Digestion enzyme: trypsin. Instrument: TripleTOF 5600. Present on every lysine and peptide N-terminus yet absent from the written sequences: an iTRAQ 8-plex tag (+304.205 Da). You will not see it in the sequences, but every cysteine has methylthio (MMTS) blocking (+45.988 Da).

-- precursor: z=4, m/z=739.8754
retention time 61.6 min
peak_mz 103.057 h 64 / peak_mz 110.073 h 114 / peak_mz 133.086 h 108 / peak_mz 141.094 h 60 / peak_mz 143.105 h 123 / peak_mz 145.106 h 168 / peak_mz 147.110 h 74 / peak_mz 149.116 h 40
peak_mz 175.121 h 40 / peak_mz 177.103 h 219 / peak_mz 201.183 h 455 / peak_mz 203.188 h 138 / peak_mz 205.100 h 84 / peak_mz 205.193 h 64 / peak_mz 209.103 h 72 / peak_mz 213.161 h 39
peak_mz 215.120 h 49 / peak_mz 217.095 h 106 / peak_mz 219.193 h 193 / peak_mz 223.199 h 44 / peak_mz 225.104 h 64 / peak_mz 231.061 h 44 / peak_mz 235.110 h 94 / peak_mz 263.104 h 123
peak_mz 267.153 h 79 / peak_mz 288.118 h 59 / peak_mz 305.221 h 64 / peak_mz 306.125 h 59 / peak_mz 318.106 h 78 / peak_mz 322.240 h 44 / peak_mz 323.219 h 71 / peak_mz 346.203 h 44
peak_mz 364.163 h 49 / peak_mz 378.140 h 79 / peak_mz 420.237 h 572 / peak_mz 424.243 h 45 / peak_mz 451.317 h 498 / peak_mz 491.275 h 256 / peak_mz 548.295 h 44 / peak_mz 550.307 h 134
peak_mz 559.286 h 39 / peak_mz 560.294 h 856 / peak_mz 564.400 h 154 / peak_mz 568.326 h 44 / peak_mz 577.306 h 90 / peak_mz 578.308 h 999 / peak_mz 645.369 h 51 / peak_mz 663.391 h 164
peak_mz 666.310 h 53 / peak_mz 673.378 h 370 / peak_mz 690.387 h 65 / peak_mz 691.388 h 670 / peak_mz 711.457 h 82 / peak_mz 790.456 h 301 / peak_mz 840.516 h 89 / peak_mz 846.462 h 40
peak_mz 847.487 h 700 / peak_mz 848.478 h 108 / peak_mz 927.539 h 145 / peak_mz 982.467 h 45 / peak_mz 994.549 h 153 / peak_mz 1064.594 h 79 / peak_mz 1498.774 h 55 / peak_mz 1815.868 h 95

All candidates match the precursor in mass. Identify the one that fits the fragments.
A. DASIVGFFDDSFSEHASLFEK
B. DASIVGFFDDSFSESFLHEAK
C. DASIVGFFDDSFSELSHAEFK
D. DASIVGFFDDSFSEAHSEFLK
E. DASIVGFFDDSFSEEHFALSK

Candidate D. The counts of b and y ions that match are 13 for A, 11 for B, 11 for C, 16 for D and 11 for E.

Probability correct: 99%
Peak annotations: 578.308 b3; 560.294 b3-H2O; 847.487 b6; 691.388 b4; 420.237 b1; 451.317 y1; 673.378 b4-H2O; 790.456 b5; 491.275 b2; 663.391 a4; 564.400 y2; 994.549 b7; 927.539 y5; 550.307 a3; 110.073 immonium H; 1815.868 y13; 840.516 y4; 711.457 y3; 1064.594 y6; 209.103 AH internal; 288.118 SEA internal; 1498.774 y10; 568.326 y7 2+; 231.061 DD internal